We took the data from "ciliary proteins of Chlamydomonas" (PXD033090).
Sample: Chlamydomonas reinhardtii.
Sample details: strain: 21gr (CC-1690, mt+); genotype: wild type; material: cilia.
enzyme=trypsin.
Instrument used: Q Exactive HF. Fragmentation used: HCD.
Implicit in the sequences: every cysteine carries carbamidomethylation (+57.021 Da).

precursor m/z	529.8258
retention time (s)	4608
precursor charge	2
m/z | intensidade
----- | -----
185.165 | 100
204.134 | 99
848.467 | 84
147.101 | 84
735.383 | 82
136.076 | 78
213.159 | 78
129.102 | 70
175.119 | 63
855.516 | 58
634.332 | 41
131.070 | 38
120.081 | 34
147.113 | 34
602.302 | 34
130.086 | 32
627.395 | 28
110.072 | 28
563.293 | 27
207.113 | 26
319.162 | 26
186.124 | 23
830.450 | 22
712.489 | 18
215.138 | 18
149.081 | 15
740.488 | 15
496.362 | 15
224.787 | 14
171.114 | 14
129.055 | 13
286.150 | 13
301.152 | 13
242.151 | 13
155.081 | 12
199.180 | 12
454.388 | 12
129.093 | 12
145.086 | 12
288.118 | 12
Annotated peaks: 147.113 y1, 204.134 y2, 319.162 y3, 563.293 y5, 496.362 b4, 627.395 b5, 740.488 b6, 855.516 b7, 129.102 y1-H2O, 130.086 y1-NH3, 186.124 y2-H2O, 301.152 y3-H2O, 712.489 a6
Best hit: RLLIMLDGK (99%)
Modified residues: none
Mass error: +5.0 ppm
Matched intensity: 32%